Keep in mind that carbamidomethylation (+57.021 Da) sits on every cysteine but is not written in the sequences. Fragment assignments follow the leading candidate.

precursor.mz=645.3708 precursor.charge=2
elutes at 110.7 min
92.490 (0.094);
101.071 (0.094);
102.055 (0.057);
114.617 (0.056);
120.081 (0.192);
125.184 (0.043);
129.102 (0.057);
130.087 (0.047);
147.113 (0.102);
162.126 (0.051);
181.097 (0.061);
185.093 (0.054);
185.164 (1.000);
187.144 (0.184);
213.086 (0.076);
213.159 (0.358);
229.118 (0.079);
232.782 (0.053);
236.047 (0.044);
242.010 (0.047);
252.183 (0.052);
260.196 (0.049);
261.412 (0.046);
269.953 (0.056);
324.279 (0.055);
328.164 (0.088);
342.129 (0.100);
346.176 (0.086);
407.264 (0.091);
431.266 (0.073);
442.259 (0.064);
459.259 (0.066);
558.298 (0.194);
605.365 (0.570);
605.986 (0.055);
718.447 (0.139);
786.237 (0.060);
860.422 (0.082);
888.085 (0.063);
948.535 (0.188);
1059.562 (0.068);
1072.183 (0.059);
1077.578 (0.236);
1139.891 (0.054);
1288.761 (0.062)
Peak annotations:
mz,ion
147.113,y1
260.196,y2
407.264,y3
605.365,y5
718.447,y6
948.535,y8
1077.578,y9
213.159,b2
129.102,y1-H2O
130.087,y1-NH3
1059.562,y9-H2O
185.164,a2
229.118,int(VE)
328.164,int(PTF-H2O)
346.176,int(PTF)
459.259,int(LPTF)
102.055,imm(E)
120.081,imm(F)
Proposed peptide: LVETELPTFLK
ID confidence: near certain
PTMs: none
Chemical formula: C61H100N12O18
Calculated mass: 1288.7279 Da
Precursor error: -0.6 ppm
Share of listed intensity explained: 64%
Backbone bonds with an ion: 7 of 10
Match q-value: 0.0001
Neutral mass: 1288.727 Da

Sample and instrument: Organism of origin: Sparus aurata. The sample: material: liver; trial: overcrowding; time: 54 days. The digest was prepared with trypsin. Which instrument? Q Exactive.